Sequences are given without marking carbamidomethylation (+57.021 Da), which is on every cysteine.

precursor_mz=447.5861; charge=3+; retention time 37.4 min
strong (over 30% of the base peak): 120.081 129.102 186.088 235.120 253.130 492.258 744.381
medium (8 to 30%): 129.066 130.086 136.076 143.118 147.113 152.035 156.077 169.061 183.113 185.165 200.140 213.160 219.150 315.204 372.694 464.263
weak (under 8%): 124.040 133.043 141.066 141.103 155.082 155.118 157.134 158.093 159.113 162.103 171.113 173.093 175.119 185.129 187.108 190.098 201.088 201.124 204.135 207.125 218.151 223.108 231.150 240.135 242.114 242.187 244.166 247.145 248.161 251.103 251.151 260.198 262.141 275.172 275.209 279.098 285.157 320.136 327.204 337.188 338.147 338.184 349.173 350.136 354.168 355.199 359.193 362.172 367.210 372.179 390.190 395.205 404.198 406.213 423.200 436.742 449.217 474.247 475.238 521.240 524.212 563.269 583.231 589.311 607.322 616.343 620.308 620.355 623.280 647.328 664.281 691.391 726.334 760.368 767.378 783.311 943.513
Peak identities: 156.077 is y1 +H, 253.130 is y2 +P, 390.190 is y3 +H, 647.328 is y6 +GSI, 744.381 is y7 +P, 372.694 is y7^2, 436.742 is y8^2 +K, 943.513 is y9 +A, 186.088 is b2 +GQ, 285.157 is b3 +V, 235.120 is y2-H2O, 372.179 is y3-H2O, 169.061 is b2-NH3, 158.093 is a2, 242.114 is PGS internal, 338.184 is SIH internal, 355.199 is PGSI internal, 395.205 is GSIH internal, 492.258 is PGSIH internal, 589.311 is PGSIHP internal
Leading candidate: GQVLAKPGSIHPH
Est. probability: 99%
Alternatives: nothing close
Modified residues: none
Calculated mass: 1339.7361 Da
Share of listed intensity explained: 35%
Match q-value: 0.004
From protein: Elongation factor Tu (tuf, Q8R603)
Species: Fusobacterium nucleatum
Observed mass: 1339.736 Da
Cleavage: one end was not made by the enzyme
Order not fixed by the main ion series: G1-Q2, G8-I10

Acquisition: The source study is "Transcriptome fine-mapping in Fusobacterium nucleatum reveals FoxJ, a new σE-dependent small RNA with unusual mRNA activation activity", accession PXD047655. This one is from Fusobacterium nucleatum subsp. nucleatum ATCC 23726. The sample: strain: ATCC 23726; material: cells; genome: NZ_CP028109.1. The enzyme used for digestion was trypsin. Mass spectrometer: Orbitrap Fusion. Fragmentation method: HCD.